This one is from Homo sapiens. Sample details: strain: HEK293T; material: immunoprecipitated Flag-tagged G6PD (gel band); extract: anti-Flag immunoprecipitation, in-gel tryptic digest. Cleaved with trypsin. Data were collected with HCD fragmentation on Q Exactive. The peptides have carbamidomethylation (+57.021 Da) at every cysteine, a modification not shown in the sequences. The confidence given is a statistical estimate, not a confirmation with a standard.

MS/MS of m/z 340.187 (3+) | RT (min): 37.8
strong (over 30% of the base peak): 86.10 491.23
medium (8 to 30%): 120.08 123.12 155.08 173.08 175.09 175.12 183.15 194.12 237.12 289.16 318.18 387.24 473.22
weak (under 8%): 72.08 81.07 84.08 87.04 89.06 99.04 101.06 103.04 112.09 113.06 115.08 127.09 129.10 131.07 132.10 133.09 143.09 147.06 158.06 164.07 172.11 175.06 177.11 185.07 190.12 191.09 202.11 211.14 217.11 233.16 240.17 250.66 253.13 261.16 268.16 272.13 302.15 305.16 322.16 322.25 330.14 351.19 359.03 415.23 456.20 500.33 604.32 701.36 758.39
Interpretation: IFGPIW[Oxidation]NR
Estimated confidence: 0.75
Could also be: another sequence or form (0.25)
Annotated peaks: 86.10: immonium L/I | 491.23: y3 | 289.16: y2 | 473.22: y3-H2O | 120.08: immonium F | 183.15: PI-CO internal | 318.18: b3 | 387.24: a4 | 155.08: GP internal | 175.12: y1 | 272.13: y2-NH3 | 233.16: a2 | 351.19: y5++ | 415.23: b4 | 604.32: y4 | 127.09: GP-CO internal | 268.16: GPI internal | 261.16: b2 | 302.15: FGP internal | 758.39: y6 | 112.09: immonium R-NH3 | 211.14: PI internal | 701.36: y5